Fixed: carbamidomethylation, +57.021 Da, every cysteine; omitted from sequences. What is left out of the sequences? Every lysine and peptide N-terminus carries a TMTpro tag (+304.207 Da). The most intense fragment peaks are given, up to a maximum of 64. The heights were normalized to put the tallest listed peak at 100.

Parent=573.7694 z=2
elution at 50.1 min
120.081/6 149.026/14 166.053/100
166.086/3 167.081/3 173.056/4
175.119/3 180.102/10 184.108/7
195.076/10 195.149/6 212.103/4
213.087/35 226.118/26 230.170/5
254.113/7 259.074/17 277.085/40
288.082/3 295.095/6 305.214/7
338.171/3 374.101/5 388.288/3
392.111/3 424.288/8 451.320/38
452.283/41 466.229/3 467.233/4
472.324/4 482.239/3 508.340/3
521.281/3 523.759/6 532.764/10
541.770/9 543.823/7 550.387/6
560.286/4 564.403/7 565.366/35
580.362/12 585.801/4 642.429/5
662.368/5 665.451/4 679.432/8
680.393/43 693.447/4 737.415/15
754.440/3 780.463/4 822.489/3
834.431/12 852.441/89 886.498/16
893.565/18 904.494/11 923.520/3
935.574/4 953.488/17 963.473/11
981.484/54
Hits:
- FLDGDEM(+15.99): 99%
Chemical formula: C43[13C]7H76N8[15N]2O18S; Theoretical neutral mass: 1145.5235 Da; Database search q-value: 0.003; From protein: Chloride intracellular channel protein 4 (Clic4, Q9QYB1); Position in protein: 178-184; Taxon: Mus musculus; Observed mass: 1145.524 Da; Termini: one end was not made by the enzyme
Peak labels: 166.053 y1 +M(+15.99); 295.095 y2 +E; 452.283 b1 +F; 565.366 b2 +L; 680.393 b3 +D; 737.415 b4 +G; 852.441 b5 +D; 981.484 b6 +E; 277.085 y2-H2O; 392.111 y3-H2O; 834.431 b5-H2O; 963.473 b6-H2O; 424.288 a1; 953.488 a6; 541.770 prec-CH4SO^2+; 173.056 DG internal; 288.082 DGD internal; 120.081 imm F; 305.214 cleaved tag

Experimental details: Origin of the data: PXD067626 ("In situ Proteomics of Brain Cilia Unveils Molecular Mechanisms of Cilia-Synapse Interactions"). Biological source: Mus musculus. Sample conditions: extract: streptavidin-enriched biotinylated proteins; fraction: fraction 1. The protease here was trypsin. Note that fragmentation was by HCD.